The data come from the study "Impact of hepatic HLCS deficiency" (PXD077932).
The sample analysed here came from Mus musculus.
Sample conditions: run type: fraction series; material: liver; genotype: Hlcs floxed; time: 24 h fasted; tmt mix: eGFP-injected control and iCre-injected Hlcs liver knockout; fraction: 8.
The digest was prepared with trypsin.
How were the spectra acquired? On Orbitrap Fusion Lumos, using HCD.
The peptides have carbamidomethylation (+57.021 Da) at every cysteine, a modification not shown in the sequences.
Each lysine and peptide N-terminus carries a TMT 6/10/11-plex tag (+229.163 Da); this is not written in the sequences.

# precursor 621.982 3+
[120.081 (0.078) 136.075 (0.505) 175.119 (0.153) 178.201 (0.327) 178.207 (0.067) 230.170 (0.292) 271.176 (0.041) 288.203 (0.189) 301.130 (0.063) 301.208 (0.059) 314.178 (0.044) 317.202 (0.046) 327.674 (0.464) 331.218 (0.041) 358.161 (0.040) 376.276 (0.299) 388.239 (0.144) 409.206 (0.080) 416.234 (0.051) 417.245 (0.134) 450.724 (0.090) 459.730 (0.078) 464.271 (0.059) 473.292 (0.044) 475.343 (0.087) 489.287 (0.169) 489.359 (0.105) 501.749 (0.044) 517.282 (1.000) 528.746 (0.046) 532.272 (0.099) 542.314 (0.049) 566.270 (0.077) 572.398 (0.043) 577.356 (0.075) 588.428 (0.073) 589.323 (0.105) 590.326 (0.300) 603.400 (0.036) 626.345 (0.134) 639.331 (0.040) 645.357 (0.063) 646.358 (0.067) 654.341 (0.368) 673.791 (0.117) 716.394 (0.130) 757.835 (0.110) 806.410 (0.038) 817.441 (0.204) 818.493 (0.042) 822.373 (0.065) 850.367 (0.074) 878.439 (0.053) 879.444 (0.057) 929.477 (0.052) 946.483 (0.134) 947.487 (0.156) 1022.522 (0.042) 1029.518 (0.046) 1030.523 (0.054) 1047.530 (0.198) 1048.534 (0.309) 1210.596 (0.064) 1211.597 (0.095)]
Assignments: 136.08 imm. Y; 175.12 y1; 230.17 intact tag; 271.18 y2-NH3; 288.20 y2; 301.13 HY internal; 314.18 y5-H2O^2; 317.20 b1; 327.67 b4^2; 358.16 LDE internal; 388.24 b2; 409.21 b5^2; 417.25 y3; 450.72 b6-H2O^2; 459.73 b6^2; 489.29 a3; 517.28 b3; 532.27 y4; 626.35 a4; 645.36 y5; 654.34 b4; 716.39 y6; 817.44 y7; 946.48 y8; 947.49 y8 M+1; 1029.52 y9-H2O; 1030.52 y9-H2O M+1; 1047.53 y9; 1210.60 y10; 1211.60 y10 M+1
Suggested sequence: SAEHYTETALDEIR (99%)
Modified residues: only the fixed ones
Calculated mass: 1862.9213 Da
Explained intensity: 63%
Cleavages seen: 13 of 13
From protein: SRSF protein kinase 1 (Srpk1, O70551)
Residues: 113-126
Order taken from the database: none